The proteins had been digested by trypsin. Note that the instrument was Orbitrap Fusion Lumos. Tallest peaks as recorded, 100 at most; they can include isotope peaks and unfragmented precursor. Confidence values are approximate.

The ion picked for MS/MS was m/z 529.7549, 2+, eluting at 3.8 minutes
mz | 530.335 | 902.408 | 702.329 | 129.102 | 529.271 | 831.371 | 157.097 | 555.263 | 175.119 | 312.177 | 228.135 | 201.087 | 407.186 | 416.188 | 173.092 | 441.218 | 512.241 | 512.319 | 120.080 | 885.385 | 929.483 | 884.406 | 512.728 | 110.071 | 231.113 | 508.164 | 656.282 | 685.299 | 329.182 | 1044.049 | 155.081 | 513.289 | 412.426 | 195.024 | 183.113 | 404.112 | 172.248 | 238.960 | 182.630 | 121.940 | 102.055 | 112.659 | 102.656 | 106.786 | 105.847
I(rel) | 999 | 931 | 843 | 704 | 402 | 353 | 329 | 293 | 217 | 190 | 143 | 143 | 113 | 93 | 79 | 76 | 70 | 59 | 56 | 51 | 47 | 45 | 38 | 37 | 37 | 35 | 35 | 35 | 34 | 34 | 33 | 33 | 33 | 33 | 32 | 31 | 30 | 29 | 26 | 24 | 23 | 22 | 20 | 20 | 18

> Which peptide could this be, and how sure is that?
GVAEFNEHR
Est. probability: 99%

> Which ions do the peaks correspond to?
102.06 immonium E, 110.07 immonium H, 120.08 immonium F, 129.10 a2, 157.10 b2, 173.09 internal AE-CO, 175.12 y1, 201.09 internal AE, 228.14 b3, 312.18 y2, 407.19 y6-H2O^2, 416.19 y6^2, 441.22 y3, 555.26 y4, 685.30 y5-NH3, 702.33 y5, 831.37 y6, 884.41 y7-H2O, 885.39 y7-NH3, 902.41 y7

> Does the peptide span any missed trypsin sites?
The peptide contains none.

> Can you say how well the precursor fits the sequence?
The m/z should be 529.7543 in theory, so the error is +1.1 ppm.

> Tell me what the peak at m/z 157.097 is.
The peak at m/z 157.097 comes from b2, that is, the first 2 residues (GV), charge 1+.